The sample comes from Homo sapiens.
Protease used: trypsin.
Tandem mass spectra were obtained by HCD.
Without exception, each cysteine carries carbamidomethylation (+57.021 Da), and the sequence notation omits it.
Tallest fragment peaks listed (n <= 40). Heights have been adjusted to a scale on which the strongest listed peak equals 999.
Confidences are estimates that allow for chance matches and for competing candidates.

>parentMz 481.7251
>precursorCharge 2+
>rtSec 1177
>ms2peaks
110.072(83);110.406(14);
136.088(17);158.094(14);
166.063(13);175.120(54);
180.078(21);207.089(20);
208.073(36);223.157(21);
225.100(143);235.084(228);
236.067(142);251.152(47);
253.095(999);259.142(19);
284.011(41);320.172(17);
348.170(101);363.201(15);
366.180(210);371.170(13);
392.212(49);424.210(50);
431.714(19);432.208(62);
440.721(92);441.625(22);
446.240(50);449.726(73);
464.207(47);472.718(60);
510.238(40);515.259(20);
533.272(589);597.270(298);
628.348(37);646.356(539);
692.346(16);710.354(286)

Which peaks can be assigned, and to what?
y1 175.120, y3 363.201, y4 510.238, y5 597.270, y6 710.354, y7++ 424.210, b2 253.095, b3 366.180, y1-NH3 158.094, y2-NH3 259.142, y4-CH4SO 446.240, y5-CH4SO 533.272, y6-CH4SO 646.356, y6-H2O 692.346, y7-CH4SO++ 392.212, b2-H2O 235.084, b3-H2O 348.170, a2 225.100, precursor-CH4SO++ 449.726, precursor-H2O++ 472.718, internal HL-CO 223.157, internal HL 251.152, imm. H 110.072

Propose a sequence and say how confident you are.
DHLSM[+15.9949]STR
Posterior probability: 0.99

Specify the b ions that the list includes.
b2 and b3.